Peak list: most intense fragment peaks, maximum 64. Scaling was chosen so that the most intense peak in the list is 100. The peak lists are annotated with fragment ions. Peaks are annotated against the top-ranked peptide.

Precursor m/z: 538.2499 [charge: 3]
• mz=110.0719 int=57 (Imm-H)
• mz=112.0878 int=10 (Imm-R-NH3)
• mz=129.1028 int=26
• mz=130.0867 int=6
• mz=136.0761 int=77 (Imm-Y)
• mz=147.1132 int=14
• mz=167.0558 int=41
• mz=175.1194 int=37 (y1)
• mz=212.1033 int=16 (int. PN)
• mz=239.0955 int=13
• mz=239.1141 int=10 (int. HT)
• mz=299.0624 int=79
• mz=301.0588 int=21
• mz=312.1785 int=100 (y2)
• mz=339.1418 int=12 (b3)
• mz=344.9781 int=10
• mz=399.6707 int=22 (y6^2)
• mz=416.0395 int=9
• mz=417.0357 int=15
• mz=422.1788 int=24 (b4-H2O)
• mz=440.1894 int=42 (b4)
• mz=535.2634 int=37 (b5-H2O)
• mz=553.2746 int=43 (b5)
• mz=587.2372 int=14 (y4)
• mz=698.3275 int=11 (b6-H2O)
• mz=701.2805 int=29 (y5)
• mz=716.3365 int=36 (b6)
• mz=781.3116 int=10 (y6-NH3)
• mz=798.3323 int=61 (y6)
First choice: [Carbamidomethyl]-GSHTLYVPNC[Carbamidomethyl]DHR [0.65]; alternatively GSH[Carbamidomethyl]TLYVPNC[Carbamidomethyl]DHR [0.10]
Same sequence; the site is what is uncertain.

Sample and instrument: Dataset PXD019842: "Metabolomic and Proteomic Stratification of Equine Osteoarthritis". The biological source of the sample is Equus caballus. Sample conditions: material: synovial fluid; extract: ProteoMiner depleted. Protein cleavage by trypsin. The measurements were made on Q Exactive.